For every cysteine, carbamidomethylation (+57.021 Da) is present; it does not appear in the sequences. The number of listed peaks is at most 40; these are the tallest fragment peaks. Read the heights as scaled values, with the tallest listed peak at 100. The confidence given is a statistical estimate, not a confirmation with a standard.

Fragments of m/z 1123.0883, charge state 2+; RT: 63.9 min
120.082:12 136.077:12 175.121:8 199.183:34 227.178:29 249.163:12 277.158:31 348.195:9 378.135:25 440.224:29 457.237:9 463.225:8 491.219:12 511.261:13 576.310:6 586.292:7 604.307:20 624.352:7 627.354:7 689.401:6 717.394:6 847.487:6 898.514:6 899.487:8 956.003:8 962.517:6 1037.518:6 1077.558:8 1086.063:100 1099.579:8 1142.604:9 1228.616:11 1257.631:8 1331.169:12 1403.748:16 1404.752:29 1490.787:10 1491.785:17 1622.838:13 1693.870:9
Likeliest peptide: IYYLAMSPNFFGTITEHLK - probable
PTMs: none
Chemical formula: C107H157N23O28S
Calculated mass: 2244.1289 Da
Matched intensity: 31%
Backbone bonds with an ion: 7 of 18
Source protein: Glucose-6-phosphate 1-dehydrogenase (zwf, A0AAW8R9P3)
Protein positions: 114-132
Stretches of unproven order: I1-Y2, L4-A5, P8-F11, G12-I14, T15-K19
Ions assigned:
m/z 120.082: imm. F
m/z 136.077: imm. Y
m/z 249.163: a2
m/z 277.158: b2
m/z 348.195: internal YLA
m/z 440.224: b3
m/z 511.261: internal YYLA
m/z 624.352: b5
m/z 627.354: y5
m/z 898.514: y8
m/z 1403.748: y12
m/z 1490.787: y13
m/z 1491.785: y13 iso1

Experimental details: Sample conditions: material: bacterial cells; medium: meat simulation medium; time: exponential growth phase. The peptides come from proteins digested with trypsin. MS2 spectra: HCD, acquired on Q Exactive HF-X.